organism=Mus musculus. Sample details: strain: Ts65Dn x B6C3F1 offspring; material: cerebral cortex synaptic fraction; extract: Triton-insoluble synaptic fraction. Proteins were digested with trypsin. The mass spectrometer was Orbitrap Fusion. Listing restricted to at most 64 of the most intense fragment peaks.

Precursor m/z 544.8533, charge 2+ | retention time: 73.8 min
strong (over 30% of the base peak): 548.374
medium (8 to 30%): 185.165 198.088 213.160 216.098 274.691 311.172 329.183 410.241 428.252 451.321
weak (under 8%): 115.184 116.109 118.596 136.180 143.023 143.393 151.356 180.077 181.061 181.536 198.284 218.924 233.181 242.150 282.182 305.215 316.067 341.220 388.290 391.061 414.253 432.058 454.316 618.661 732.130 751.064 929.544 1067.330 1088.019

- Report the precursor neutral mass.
  The value is 1087.692 Da, the product of (m/z − 1.00728) and 2.

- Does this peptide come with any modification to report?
  The answer is yes: a TMTpro tag on K7.

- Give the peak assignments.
  185.165 [a2+], 198.088 [QS-H2O internal], 213.160 [b2+], 216.098 [QS internal], 242.150 [IQ internal], 305.215 [intact tag], 311.172 [IQS-H2O internal], 329.183 [IQS internal], 341.220 [b3+], 410.241 [b4-H2O+], 428.252 [b4+], 451.321 [y1+], 548.374 [y2+]

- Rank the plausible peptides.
  VIQSLPK(tmtpro)
Certainty: 98%
Other possibilities: -

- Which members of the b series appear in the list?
  b2, b3 and b4.

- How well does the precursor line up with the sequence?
  By calculation the m/z is 544.8536, which means an error of -0.5 ppm.

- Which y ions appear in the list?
  y1 and y2.